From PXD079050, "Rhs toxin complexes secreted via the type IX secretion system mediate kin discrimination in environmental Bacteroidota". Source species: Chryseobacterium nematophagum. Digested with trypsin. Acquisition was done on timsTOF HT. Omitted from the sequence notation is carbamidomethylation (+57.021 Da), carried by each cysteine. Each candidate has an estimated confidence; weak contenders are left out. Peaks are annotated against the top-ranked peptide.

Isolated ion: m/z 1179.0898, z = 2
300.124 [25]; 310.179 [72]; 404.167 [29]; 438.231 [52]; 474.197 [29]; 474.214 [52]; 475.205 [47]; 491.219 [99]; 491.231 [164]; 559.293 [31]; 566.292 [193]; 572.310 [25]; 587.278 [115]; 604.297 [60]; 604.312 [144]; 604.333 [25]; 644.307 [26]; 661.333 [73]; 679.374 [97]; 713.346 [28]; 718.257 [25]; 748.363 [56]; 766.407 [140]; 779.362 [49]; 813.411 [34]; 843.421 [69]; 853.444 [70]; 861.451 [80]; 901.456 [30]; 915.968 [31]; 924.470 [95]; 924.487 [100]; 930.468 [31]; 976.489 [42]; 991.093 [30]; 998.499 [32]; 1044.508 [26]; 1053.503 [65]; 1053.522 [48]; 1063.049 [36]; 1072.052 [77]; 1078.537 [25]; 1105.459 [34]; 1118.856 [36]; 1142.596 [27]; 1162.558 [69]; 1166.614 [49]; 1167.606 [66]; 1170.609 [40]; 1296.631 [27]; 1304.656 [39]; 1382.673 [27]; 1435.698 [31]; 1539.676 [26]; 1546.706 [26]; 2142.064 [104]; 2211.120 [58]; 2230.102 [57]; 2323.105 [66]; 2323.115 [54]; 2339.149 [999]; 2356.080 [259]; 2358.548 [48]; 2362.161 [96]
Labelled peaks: 310.179 -> y_2 +YK | 438.231 -> y_3 +Q | 566.292 -> y_4 +Q | 679.374 -> y_5 +L | 766.407 -> y_6 +S | 853.444 -> y_7 +S | 924.470 -> y_8 +A | 1053.522 -> y_9 +E | 1166.614 -> y_10 +I | 1382.673 -> y_12 +SE | 2142.064 -> y_19 | 491.231 -> b_4 | 604.312 -> b_5 +I | 661.333 -> b_6 +G | 748.363 -> b_7 +S | 861.451 -> b_8 +L | 1304.656 -> b_12 | 2211.120 -> y_20-H2O | 474.197 -> b_4-NH3 | 587.278 -> b_5-NH3 | 644.307 -> b_6-NH3 | 843.421 -> b_8-H2O | 1044.508 -> b_10-H2O
Peptide: QSFQIGSLNSEIEASSLQQYK
Probability correct: 0.99
Also possible: none close
Molecular formula: C102H161N27O37; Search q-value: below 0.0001; Neutral mass: 2356.165 Da; Residues whose order the peaks leave open: Q1-S2, F3-Q4, S10-E11, Y20-K21